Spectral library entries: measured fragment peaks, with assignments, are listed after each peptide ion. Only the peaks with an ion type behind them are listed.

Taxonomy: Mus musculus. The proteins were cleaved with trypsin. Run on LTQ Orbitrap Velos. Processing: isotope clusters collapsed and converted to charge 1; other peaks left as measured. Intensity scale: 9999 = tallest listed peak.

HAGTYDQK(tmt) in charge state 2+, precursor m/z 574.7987
110.071 (9999) = immonium H
136.076 (492) = immonium Y
181.109 (3886) = a2
209.104 (4272) = b2
230.171 (2522) = intact tag
248.115 (937) = b3-H2O
266.126 (340) = b3
349.161 (388) = b4-H2O
376.277 (1219) = y1
487.311 (454) = y2-NH3
504.335 (2237) = y2
619.362 (1018) = y3
645.266 (236) = b6
782.430 (528) = y4
883.471 (146) = y5
922.483 (171) = y6-H2O
940.495 (1428) = y6
1011.529 (1244) = y7
Probability: 99%